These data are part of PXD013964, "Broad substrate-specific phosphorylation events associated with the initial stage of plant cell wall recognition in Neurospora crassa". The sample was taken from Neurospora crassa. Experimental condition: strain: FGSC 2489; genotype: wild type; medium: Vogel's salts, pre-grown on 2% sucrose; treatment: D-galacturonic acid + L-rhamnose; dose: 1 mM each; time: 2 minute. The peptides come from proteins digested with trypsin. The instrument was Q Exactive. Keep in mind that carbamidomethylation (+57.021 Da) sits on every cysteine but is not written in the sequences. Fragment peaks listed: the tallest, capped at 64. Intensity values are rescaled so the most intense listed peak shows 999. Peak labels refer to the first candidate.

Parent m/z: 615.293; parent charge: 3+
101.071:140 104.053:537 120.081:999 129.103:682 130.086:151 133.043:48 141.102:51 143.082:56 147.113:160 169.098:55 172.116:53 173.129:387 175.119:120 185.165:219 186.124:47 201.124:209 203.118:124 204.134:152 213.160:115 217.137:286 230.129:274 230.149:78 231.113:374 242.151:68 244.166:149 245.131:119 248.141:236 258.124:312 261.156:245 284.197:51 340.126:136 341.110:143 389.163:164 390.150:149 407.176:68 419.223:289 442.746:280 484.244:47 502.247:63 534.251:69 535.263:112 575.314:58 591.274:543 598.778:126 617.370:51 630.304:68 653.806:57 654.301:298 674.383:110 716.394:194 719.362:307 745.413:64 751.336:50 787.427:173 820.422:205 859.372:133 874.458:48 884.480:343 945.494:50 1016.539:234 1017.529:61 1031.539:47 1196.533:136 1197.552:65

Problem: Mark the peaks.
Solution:
147.113: y1
204.134: y2
261.156: y3
419.223: y5
534.251: y6
591.274: y7
719.362: y8
820.422: y9
484.244: y10(2+)
1196.533: y13
598.778: y13(2+)
407.176: b3
129.103: y1-H2O
130.086: y1-NH3
186.124: y2-H2O
653.806: y14-H2O(2+)
654.301: y14-NH3(2+)
258.124: b2-H2O
389.163: b3-H2O
390.150: b3-NH3
502.247: b4-H2O
630.304: b5-H2O
859.372: b8-H2O
101.071: a1
248.141: a2
217.137: int MI-CO
230.149: int TK
242.151: int IQ
245.131: int MI
104.053: immonium M
120.081: immonium F

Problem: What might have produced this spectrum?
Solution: {"QFMIQGGDFTKGDGTGGK": "secure"}